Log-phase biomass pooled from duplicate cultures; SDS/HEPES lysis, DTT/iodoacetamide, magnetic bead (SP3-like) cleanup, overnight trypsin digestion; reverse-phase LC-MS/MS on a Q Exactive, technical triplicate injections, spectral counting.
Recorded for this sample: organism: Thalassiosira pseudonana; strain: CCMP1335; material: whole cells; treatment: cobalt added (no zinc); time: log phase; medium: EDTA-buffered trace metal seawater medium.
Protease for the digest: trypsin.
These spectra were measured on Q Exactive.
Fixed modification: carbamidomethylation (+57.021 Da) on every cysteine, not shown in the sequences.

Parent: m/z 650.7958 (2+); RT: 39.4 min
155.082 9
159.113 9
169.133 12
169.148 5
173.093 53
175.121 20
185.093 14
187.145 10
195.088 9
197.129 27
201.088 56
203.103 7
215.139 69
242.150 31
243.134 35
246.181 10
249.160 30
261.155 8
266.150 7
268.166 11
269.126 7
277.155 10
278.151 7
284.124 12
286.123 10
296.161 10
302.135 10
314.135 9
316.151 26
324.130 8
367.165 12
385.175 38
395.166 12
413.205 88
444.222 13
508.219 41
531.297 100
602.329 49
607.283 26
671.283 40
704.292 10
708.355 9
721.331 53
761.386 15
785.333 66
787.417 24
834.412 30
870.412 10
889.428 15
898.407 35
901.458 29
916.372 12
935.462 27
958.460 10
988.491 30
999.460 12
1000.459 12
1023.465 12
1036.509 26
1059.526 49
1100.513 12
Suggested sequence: AETTLNYGM(+15.99)ER
Confidence: high, 99%
PTMs: oxidation on M9 | Theoretical neutral mass: 1299.5765 Da | Error: +0.4 ppm | Matched intensity: 40% | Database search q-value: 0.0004 | Observed mass: 1299.577 Da | Order not fixed by the main ion series: A1-E2, G8-E10
Fragment assignments: a2 = 173.093; y1 = 175.121; b2 = 201.088; b3-H2O = 284.124; b3 = 302.135; b4-H2O = 385.175; y4-CH4SO = 444.222; y4 = 508.219; y5-CH4SO = 607.283; y5 = 671.283; y6-CH4SO = 721.331; y6 = 785.333; y7-CH4SO = 834.412; y7 = 898.407; y8-CH4SO = 935.462; y8 = 999.460; y8 isotope = 1000.459; y9-CH4SO = 1036.509; y9 = 1100.513